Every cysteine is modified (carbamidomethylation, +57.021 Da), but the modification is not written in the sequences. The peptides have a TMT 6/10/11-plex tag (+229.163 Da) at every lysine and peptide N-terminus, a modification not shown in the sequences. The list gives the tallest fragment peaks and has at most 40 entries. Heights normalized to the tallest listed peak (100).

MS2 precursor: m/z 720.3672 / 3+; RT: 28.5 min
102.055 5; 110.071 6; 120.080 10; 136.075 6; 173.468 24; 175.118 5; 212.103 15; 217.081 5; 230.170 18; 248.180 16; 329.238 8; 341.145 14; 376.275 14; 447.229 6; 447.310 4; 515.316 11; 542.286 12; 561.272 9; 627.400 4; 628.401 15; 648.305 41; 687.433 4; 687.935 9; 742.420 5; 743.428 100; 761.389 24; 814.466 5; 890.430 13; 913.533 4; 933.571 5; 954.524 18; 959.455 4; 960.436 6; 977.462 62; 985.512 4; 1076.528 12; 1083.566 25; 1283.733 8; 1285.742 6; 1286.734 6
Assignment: VWLDPNEVSEISNANSR
Certainty: 0.99
Runners-up: none in contention
Modifications: only the fixed ones
Bond coverage: 13 of 16
From protein: Ribosomal protein L19 (CTHT_0047080, G0S9T3)
Protein positions: 2728-2744
Stretches of unproven order: P5-N6, A14-S16
Identified fragments: 102.055 (E immonium), 175.118 (y1), 212.103 (int PN), 217.081 (int SE), 230.170 (intact tag), 329.238 (b1), 341.145 (int PNE), 447.229 (y4), 515.316 (b2), 561.272 (y5), 628.401 (b3), 648.305 (y6), 743.428 (b4), 761.389 (y7), 890.430 (y8), 954.524 (b6), 959.455 (y9-H2O), 960.436 (y9-NH3), 977.462 (y9), 1076.528 (y10), 1083.566 (b7)

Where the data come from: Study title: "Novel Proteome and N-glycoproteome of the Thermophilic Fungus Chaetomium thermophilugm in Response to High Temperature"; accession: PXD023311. Sample from Thermochaetoides thermophila. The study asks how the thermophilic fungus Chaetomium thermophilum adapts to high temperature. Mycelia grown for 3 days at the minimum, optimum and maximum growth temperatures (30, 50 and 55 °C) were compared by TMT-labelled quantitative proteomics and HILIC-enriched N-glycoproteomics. Sample details: strain: CGMCC 3.17990; material: mycelium; medium: CCM medium; time: 3 days growth; temperature: 30, 50 and 55 °C mixed in one TMT set; fraction: 15. The proteins had been digested by trypsin. MS instrument: Q Exactive Plus | fragmentation: HCD.